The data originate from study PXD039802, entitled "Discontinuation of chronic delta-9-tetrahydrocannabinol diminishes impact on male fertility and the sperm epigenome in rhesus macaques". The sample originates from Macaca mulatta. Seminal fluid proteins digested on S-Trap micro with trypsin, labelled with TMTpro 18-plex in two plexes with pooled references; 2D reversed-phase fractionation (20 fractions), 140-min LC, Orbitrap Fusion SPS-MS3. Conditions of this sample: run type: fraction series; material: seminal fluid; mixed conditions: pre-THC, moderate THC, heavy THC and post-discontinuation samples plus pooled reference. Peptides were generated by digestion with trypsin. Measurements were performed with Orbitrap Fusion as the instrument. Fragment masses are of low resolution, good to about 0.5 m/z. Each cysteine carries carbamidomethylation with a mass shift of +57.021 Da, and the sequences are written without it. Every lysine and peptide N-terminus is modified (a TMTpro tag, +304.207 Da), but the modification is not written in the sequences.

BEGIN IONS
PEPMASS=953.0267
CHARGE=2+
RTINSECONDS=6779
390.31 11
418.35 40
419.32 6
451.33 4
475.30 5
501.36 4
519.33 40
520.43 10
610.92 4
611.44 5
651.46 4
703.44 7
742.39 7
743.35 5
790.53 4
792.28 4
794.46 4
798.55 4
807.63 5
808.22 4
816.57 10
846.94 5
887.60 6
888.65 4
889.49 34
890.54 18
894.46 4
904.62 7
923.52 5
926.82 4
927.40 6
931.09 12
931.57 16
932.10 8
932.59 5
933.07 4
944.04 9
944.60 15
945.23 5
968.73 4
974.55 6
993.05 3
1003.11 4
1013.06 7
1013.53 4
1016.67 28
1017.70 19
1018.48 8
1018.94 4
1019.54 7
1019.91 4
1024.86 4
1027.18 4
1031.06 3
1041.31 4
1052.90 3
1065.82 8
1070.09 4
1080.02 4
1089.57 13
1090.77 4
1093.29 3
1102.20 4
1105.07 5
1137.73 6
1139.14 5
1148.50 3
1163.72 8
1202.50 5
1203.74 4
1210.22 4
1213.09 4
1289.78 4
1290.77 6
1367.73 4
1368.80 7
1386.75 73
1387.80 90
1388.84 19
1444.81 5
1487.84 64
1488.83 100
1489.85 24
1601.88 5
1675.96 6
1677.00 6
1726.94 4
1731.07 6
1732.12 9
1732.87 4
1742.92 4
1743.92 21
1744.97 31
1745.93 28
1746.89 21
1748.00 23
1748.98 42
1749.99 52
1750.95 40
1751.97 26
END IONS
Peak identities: y3 at 451.33, y6 at 742.39, y7 at 889.49, y9 at 1089.57, y11 at 1289.78, y12 at 1386.75, y13 at 1487.84, b1 at 418.35, b2 at 519.33, b4 at 703.44, b5 at 816.57, b6 at 887.60, b7 at 1016.67, b8 at 1163.72, b10 at 1367.73, b13 at 1731.07, y12-H2O at 1368.80, b2-H2O at 501.36, b5-H2O at 798.55, a1 at 390.31, precursor-H2O^2+ at 944.04, b1 isotope at 419.32, b2 isotope at 520.43, b6 isotope at 888.65, y7 isotope at 890.54, b7 isotope at 1017.70
Call: ITPSLAEFGFSLYR
Match probability: 99%
Formula: C84[13C]7H138N18[15N]2O24
Error: +1.1 ppm
Backbone bonds with an ion: 11 of 13
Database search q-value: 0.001
Residues the ladder does not order: G9-F10, L12-Y13